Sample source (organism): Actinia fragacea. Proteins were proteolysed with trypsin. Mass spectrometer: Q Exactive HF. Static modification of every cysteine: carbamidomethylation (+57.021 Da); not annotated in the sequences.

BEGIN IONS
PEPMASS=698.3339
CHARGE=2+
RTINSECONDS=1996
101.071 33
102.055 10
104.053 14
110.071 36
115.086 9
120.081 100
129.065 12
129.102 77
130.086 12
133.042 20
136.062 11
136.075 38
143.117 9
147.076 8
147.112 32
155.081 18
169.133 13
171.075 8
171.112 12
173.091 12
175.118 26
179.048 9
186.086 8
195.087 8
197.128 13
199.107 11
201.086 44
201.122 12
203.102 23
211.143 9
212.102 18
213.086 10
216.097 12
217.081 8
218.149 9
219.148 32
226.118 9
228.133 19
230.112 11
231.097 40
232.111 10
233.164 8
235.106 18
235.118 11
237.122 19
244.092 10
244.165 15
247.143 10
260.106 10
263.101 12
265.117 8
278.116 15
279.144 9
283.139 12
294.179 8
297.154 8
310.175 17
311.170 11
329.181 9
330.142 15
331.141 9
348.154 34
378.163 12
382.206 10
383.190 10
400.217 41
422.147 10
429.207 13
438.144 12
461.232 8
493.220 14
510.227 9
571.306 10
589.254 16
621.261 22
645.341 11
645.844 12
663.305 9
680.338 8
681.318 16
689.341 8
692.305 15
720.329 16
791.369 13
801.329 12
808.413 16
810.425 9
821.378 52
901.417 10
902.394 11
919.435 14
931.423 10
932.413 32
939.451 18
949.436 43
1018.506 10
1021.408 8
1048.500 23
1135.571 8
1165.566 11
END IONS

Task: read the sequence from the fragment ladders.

For the precursor at m/z 698.3339 in charge state 2+, the neutral mass is 1394.653 Da.

For the y series, read from the C-terminus and start from water plus a proton (19.018):
y1 147.112: +128.094 = K
y2 218.149: +71.037 = A
y4 461.232: +243.083 = tentatively D + Q, or E + N, or G + W, order unknown
y5 621.261: +160.029 = C(+57.02)
y6 720.329: +99.068 = V
y7 821.378: +101.049 = T
y8 949.436: +128.058 = Q
y9 1048.500: +99.064 = V
The whole peptide (MH+) lies 347.16 above the last y ion, matching an unresolved gap

b ions read from the N-terminal end; the starting point is a proton (1.007):
b2 201.086: +200.079 = tentatively A + E, order unknown
b3 348.154: +147.068 = F

Putting the steps together: [gap 200.079]FVQTVC[gap 243.083]AK. This is not a full sequence.

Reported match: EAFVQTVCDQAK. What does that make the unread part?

Gap 200.079 -> EA (200.080)
Gap 243.083 -> DQ (243.086)
The peptide's calculated mass is 1394.650 Da.

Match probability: 99%
Peak assignments: imm F 120.08 | y1-H2O 129.10 | y7 821.38 | b2 201.09 | y8 949.44 | b3 348.15 | imm Q 101.07 | y8-NH3 932.41 | y1 147.11 | y9 1048.50 | y5 621.26 | imm C(cam) 133.04 | y6 720.33 | b3-H2O 330.14 | b4-H2O 429.21 | y1-NH3 130.09 | a2 173.09 | y2-NH3 201.12 | y8-H2O 931.42 | a1 102.06 | y3-NH3 329.18 | y2 218.15 | y4 461.23